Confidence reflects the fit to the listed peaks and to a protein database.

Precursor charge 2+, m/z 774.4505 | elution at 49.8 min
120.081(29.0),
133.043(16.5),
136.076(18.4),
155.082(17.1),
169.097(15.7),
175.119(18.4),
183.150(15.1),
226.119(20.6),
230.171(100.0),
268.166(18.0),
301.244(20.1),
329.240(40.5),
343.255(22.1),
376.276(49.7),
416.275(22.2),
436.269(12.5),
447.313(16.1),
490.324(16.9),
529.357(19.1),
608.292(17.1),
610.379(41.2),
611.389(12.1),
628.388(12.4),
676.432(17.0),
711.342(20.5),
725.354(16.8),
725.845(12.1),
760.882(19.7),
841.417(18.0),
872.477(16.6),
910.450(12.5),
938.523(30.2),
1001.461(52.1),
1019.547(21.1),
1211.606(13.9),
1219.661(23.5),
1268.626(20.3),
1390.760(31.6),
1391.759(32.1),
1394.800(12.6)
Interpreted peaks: y1 +K(+229.16) at 376.276; y2 +A at 447.313; y3 +Y at 610.379; y5 +FD at 872.477; y6 +F at 1019.547; y8 +SI at 1219.661; b1 +(+229.16)-V at 329.240; b2 +S at 416.275; b3 +I at 529.357; b4 +F at 676.432; b6 +FD at 938.523; a1 at 301.244; F immonium at 120.081; Y immonium at 136.076; cleaved tag at 230.171
Matches:
* (+229.16)-VSIFFDYAK(+229.16): 0.99
Mods: a TMT 6/10/11-plex tag on the N-terminus and a TMT 6/10/11-plex tag on K9
Chemical formula: C70[13C]8H116N12[15N]2O18
Theoretical neutral mass: 1546.8801 Da
Mass error: +4.1 ppm
Bonds covered: 7 of 8
Observed mass: 1546.886 Da
Order taken from the database: F5-D6

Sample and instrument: Sampled organism(s): Rattus norvegicus. Proteins were cut into peptides with trypsin. Recorded with HCD fragmentation (instrument: Q Exactive HF).